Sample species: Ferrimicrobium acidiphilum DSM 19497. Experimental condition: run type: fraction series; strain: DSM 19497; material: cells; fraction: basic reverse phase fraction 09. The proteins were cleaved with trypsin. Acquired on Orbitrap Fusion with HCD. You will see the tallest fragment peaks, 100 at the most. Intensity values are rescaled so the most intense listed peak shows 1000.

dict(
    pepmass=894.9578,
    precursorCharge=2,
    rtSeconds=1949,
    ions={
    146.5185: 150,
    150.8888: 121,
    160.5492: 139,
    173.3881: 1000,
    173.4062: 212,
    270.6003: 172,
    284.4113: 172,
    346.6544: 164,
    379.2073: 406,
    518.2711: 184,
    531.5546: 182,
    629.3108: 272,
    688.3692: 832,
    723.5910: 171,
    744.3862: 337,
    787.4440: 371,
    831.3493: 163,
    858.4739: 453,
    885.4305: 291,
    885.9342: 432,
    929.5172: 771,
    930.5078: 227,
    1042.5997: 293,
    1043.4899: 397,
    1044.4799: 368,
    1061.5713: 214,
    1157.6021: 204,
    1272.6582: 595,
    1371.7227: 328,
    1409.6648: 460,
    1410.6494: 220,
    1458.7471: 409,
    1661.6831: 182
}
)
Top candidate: SSGVSVDDIAAVGITNQR (prob. 0.99)
Precursor mass error: -0.2 ppm; Explained intensity: 39%; Bonds covered: 9 of 17; From protein: Glycerol kinase (glpK2, A0A0D8FQZ6); Position in protein: 65-82; Species: Ferrimicrobium acidiphilum
Identified fragments: 688.37 = y6, 929.52 = y9, 1272.66 = y12, 858.47 = y8, 1458.75 = y14, 787.44 = y7, 1371.72 = y13, 1042.60 = y10, 518.27 = y4